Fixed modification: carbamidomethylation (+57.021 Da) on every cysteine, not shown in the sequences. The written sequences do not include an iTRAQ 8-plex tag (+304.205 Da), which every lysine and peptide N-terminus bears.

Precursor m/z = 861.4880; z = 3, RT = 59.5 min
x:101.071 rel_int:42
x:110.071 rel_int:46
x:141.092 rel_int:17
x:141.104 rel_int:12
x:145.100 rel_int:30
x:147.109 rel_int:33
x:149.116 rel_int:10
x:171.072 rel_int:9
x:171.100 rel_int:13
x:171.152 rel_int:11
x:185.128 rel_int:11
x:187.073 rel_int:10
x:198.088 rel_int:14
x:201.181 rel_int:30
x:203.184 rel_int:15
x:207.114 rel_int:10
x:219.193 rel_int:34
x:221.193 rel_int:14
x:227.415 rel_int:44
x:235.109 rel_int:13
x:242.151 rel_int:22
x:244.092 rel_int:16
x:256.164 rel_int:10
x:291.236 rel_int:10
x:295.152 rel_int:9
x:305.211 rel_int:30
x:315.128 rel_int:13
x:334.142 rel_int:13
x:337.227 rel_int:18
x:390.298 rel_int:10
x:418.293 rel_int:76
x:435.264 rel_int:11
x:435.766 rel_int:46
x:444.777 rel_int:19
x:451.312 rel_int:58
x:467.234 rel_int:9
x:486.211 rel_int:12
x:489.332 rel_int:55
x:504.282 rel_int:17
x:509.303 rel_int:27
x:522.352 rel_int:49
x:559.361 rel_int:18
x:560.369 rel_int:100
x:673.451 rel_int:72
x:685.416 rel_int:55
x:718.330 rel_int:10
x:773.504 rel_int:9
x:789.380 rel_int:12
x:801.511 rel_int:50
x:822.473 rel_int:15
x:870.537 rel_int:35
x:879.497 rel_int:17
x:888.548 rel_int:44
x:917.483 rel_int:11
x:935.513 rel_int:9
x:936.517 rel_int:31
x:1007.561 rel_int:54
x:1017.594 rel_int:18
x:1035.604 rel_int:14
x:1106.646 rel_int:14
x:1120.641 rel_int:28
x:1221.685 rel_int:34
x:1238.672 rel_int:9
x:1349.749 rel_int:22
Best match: IAALQSFADQLIAGGHYAK (near certain, 99%)
Error: -2.2 ppm
Share of listed intensity explained: 66%
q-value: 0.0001
Peak assignments:
m/z 451.312: y1
m/z 522.352: y2
m/z 685.416: y3
m/z 822.473: y4
m/z 879.497: y5
m/z 936.517: y6
m/z 1007.561: y7
m/z 504.282: y7²⁺
m/z 1120.641: y8
m/z 418.293: b1
m/z 489.332: b2
m/z 560.369: b3
m/z 673.451: b4
m/z 801.511: b5
m/z 888.548: b6
m/z 1035.604: b7
m/z 1106.646: b8
m/z 1221.685: b9
m/z 1349.749: b10
m/z 870.537: b6-H2O
m/z 1017.594: b7-H2O
m/z 390.298: a1
m/z 185.128: AL internal
m/z 207.114: SF-CO internal
m/z 235.109: SF internal
m/z 242.151: LQ internal
m/z 244.092: DQ internal
m/z 256.164: AAL internal
m/z 315.128: ADQ internal
m/z 101.071: Q immonium
m/z 110.071: H immonium
m/z 305.211: whole tag

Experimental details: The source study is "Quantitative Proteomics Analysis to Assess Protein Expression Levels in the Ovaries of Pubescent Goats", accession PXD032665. The sample was prepared from Capra hircus. The sample: strain: Anhui white goat; material: ovary; itraq mix: prepubertal and pubertal ovaries. The protease used was trypsin. Spectra from Q Exactive HF.